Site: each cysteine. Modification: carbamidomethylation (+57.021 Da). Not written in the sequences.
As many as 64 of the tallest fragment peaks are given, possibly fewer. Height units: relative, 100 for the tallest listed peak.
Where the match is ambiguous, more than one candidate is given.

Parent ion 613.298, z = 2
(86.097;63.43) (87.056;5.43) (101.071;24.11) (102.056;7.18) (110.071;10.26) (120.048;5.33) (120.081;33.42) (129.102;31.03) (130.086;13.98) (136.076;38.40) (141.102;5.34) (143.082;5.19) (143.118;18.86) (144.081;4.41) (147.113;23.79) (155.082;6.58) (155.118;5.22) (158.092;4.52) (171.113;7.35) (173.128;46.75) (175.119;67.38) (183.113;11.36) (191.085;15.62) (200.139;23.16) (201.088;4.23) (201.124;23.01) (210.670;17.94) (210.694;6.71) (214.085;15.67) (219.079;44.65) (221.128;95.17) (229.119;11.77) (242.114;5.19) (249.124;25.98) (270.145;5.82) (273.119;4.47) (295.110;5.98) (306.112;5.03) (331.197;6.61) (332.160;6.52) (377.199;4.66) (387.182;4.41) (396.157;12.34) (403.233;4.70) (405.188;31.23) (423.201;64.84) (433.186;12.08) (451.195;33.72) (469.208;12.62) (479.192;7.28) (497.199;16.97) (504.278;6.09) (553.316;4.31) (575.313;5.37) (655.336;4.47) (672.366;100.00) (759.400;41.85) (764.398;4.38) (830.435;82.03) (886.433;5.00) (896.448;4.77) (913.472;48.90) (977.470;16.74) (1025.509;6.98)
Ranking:
1) TFM[Oxidation]ASPATIDR	99%
PTMs: oxidation on M3
Molecular formula: C52H84N14O18S
Calculated monoisotopic mass: 1224.5809 Da
Measured neutral mass: 1224.581 Da
Order not fixed by the main ion series: T1-F2, I9-D10
Assigned peaks: imm L/I (86.097); imm F (120.081); y1-NH3 (158.092); y1 (175.119); internal M[Oxidation]A-CO (191.085); internal ID-CO (201.124); internal M[Oxidation]A (219.079); a2 (221.128); internal ID (229.119); b2 (249.124); internal PAT (270.145); y2-NH3 (273.119); internal FM[Oxidation] (295.110); internal M[Oxidation]AS (306.112); b3-CH4SO (332.160); b3 (396.157); y3 (403.233); y4 (504.278); y5 (575.313); y6-NH3 (655.336); y6 (672.366); y7 (759.400); y8 (830.435); y9-CH4SO (913.472); y9 (977.470)

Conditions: Sample details: organism: human gut metagenome; material: feces. Digestion of the proteins employed trypsin. Instrument = Q Exactive HF.